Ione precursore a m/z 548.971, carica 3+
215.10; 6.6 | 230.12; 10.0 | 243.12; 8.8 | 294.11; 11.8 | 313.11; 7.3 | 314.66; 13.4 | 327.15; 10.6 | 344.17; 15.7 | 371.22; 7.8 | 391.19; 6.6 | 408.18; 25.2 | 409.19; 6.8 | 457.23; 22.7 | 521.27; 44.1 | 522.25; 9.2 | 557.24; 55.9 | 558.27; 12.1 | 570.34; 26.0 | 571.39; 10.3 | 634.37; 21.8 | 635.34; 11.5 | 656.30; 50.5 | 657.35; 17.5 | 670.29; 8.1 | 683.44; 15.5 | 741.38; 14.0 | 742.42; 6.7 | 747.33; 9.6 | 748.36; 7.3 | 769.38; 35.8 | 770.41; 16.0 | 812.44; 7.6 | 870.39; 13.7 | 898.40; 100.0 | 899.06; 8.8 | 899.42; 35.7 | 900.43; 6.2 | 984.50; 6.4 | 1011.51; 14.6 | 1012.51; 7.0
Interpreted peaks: 294.11 [y2], 313.11 [b3], 391.19 [y3-NH3], 408.18 [y3], 409.19 [y3 13C], 521.27 [y4], 522.25 [y4 13C], 557.24 [b5], 558.27 [b5 13C], 634.37 [y5], 635.34 [y5 13C], 656.30 [b6], 657.35 [b6 13C], 747.33 [y6], 769.38 [b7], 770.41 [b7 13C], 898.40 [b8], 1011.51 [b9], 1012.51 [b9 13C]
ID: GVREDVLEILLNM[+15.9949]K, almost certain, 99%
Mods: oxidation on M13
Theoretical neutral mass: 1643.8916 Da
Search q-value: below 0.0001
Protein's organism: Trichodesmium erythraeum

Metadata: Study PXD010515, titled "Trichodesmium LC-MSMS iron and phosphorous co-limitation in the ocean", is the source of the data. Sample from Trichodesmium erythraeum IMS101. Recorded for this sample: strain: IMS101. Cleavage enzyme: trypsin. The mass spectrometer used for acquisition was Orbitrap Fusion. Fragment masses are of low resolution, good to about 0.5 m/z.